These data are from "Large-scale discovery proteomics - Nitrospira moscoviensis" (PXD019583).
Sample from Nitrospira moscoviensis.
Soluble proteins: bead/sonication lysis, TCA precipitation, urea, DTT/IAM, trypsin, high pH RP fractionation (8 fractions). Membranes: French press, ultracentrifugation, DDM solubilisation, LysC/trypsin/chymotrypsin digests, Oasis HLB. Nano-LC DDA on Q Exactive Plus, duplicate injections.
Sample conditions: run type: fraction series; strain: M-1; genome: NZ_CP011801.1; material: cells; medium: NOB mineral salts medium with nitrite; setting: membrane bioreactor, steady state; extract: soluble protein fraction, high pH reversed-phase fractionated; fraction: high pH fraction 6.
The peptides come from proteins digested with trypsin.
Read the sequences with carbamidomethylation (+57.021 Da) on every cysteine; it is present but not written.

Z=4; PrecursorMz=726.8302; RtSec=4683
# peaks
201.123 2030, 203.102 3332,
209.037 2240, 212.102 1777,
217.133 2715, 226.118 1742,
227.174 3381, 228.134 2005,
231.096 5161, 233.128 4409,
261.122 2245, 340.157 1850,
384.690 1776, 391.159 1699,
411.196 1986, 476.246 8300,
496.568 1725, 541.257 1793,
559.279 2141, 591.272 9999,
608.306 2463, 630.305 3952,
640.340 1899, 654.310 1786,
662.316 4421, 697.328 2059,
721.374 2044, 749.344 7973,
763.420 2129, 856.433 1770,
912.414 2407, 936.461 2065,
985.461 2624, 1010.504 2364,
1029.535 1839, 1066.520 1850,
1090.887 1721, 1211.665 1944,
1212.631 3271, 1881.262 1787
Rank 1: FPASVHFEGLMTHLADTDGESADATER
Conf.: tentative, 60%
Not ruled out: something else (tentative, 40%)
Precursor neutral mass: 2903.292 Da
Ions assigned: 217.133 a2, 384.690 b7-H2O++, 476.246 y4, 591.272 y5, 662.316 y6, 749.344 y7, 985.461 b18++